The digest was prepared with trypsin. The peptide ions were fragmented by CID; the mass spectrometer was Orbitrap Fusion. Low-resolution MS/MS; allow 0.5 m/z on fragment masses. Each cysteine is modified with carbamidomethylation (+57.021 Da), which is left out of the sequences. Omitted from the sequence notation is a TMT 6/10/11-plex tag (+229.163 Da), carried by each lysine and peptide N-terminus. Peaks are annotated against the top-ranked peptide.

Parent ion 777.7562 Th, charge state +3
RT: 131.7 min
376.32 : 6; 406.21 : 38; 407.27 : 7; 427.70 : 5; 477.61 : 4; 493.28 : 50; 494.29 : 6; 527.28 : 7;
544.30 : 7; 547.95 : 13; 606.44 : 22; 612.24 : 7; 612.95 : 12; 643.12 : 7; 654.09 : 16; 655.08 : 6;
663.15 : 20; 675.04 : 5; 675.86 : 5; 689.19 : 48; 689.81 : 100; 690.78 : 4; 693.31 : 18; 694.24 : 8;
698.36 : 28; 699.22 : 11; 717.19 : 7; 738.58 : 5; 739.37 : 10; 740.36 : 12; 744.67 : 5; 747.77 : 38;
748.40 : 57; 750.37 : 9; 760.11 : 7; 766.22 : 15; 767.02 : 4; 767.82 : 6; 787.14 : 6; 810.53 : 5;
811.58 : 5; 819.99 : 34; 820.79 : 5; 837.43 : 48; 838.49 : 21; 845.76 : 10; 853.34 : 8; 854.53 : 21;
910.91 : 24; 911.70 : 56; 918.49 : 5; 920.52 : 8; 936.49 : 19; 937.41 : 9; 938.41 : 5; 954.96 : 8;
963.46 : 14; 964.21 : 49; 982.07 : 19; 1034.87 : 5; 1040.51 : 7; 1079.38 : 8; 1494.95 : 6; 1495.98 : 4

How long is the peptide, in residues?
21 amino acid residues.

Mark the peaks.
406.21: y3
493.28: y4
606.44: y5
693.31: y6
837.43: y8
936.49: y9
845.76: y16(2+)
544.30: b4
547.95: b9(2+)
663.15: b11(2+)
698.36: b12(2+)
1494.95: b13
748.40: b13(2+)
819.99: b15(2+)
963.46: b18(2+)
1079.38: b20(2+)
918.49: y9-18
654.09: b11-18(2+)
854.53: b16-18(2+)
740.36: y14(2+) or b6
407.27: y3 13C
494.29: y4 13C
694.24: y6 13C
838.49: y8 13C
937.41: y9 13C
1495.98: b13 13C

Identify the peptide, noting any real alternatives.
#1 VGGTPVLQLETAVGSSISCAR, 99%

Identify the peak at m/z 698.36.
Assignment for m/z 698.36: b12(2+), i.e. the first 12 residues (VGGTPVLQLETA), charge 2+.

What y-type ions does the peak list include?
y3, y4, y5, y6, y8, y9 and y16.